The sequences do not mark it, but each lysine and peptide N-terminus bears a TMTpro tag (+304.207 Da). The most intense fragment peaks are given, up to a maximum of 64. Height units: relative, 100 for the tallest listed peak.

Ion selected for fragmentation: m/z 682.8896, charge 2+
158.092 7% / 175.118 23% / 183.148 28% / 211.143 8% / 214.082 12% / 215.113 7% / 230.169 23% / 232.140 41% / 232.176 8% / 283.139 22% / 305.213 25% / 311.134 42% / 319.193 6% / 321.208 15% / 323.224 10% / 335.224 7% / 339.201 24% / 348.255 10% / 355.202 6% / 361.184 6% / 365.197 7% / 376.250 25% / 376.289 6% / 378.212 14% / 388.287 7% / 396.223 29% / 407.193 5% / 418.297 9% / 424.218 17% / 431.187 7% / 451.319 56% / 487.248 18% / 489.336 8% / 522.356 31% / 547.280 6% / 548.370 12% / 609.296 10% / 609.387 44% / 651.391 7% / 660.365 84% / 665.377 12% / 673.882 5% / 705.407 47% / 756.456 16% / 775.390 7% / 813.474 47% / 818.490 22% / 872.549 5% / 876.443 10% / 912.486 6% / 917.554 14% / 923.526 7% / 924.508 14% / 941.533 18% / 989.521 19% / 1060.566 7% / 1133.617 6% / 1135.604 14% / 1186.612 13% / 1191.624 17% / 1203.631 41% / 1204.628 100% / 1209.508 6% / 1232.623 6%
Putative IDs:
#1 ALTDLVSEGR | secure
Modified residues: only the fixed ones
Elemental formula: C52[13C]7H102N14[15N]2O20
Error: +1.1 ppm
Explained intensity: 31%
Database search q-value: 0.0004
From protein: Insulin receptor substrate 2 (Irs2, P81122)
Protein positions: 138-147
Species: Mus musculus
Measured neutral mass: 1363.765 Da
Annotated peaks:
158.092 7% [y1-17] / 175.118 23% [y1] / 183.148 28% [?] / 211.143 8% [?] / 214.082 12% [?] / 215.113 7% [y2-17] / 230.169 23% [?] / 232.140 41% [y2] / 232.176 8% [?] / 283.139 22% [?] / 305.213 25% [intact tag] / 311.134 42% [?] / 319.193 6% [?] / 321.208 15% [?] / 323.224 10% [?] / 335.224 7% [?] / 339.201 24% [?] / 348.255 10% [a1] / 355.202 6% [?] / 361.184 6% [y3] / 365.197 7% [?] / 376.250 25% [b1] / 376.289 6% [?] / 378.212 14% [?] / 388.287 7% [?] / 396.223 29% [?] / 407.193 5% [?] / 418.297 9% [?] / 424.218 17% [?] / 431.187 7% [y4-17] / 451.319 56% [?] / 487.248 18% [?] / 489.336 8% [b2] / 522.356 31% [?] / 547.280 6% [y5] / 548.370 12% [?] / 609.296 10% [?] / 609.387 44% [?] / 651.391 7% [?] / 660.365 84% [y6] / 665.377 12% [?] / 673.882 5% [precursor-18^2+] / 705.407 47% [b4] / 756.456 16% [?] / 775.390 7% [y7] / 813.474 47% [?] / 818.490 22% [b5] / 872.549 5% [?] / 876.443 10% [y8] / 912.486 6% [?] / 917.554 14% [b6] / 923.526 7% [?] / 924.508 14% [?] / 941.533 18% [?] / 989.521 19% [y9] / 1060.566 7% [?] / 1133.617 6% [?] / 1135.604 14% [?] / 1186.612 13% [?] / 1191.624 17% [?] / 1203.631 41% [?] / 1204.628 100% [?] / 1209.508 6% [?] / 1232.623 6% [?]

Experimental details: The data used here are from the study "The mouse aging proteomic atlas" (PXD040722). The sample analysed here came from Mus musculus. Sample details: strain: C57BL/6J; genotype: wild type; mixed in run: ages 6, 15, 24 and 30 months. Proteins were proteolysed with trypsin. These spectra were measured on Orbitrap Fusion Lumos.